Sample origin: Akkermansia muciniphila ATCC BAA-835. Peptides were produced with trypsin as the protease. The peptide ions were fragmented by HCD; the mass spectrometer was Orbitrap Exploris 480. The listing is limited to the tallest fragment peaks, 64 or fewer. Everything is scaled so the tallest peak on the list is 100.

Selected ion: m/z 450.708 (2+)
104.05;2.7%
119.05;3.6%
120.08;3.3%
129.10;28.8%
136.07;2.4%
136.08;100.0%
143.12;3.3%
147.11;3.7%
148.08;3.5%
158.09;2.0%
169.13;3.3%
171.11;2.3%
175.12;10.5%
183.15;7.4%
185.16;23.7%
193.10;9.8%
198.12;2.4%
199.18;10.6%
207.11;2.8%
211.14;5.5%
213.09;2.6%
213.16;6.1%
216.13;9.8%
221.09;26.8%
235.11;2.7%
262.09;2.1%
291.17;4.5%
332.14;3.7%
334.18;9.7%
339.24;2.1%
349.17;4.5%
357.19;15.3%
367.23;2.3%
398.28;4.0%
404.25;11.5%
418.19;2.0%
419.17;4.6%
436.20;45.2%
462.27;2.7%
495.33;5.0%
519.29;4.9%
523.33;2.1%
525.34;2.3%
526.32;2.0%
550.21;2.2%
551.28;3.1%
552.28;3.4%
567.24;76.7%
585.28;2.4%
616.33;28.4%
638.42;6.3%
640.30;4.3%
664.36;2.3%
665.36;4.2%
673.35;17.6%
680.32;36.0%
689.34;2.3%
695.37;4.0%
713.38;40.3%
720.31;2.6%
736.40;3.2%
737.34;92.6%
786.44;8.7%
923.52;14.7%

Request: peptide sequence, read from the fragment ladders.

The neutral mass calculated from the precursor m/z 450.708 and charge 2+ is 899.401 Da.

y-ion ladder, read starting at the C-terminus, from H2O plus a proton (19.018):
y1 175.12: +156.10 = R
y 349.17: +174.05 = perhaps A + C, or S + S (order unknown)
y 436.20: +87.03 = S
y 567.24: +131.04 = M
y 680.32: +113.08 = L/I
y 737.34: +57.02 = G
Remainder from the last y ion to MH+: 163.07 = Y

From the N-terminus, the b series, with one proton (1.007) as its origin:
b2 221.09: +220.08 = perhaps G + Y (order unknown)
b3 334.18: +113.09 = L/I

So far the sequence reads YGLMS[174.05 Da]R, with masses in place of the unread parts. L stands for leucine or isoleucine, which have the same mass.

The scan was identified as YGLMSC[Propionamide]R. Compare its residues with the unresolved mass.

C[Propionamide] weighs 174.046, for the gap of 174.05.
The whole peptide comes to 899.399 Da, against 899.401 measured.

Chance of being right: 90%
Interpreted peaks: 175.12: y1; 349.17: y2; 436.20: y3; 567.24: y4; 680.32: y5; 737.34: y6; 221.09: b2; 334.18: b3; 158.09: y1-NH3; 332.14: y2-NH3; 418.19: y3-H2O; 419.17: y3-NH3; 550.21: y4-NH3; 720.31: y6-NH3; 193.10: a2; 143.12: internal GL-CO; 171.11: internal GL; 262.09: internal SC[Propionamide]; 104.05: imm M; 136.08: imm Y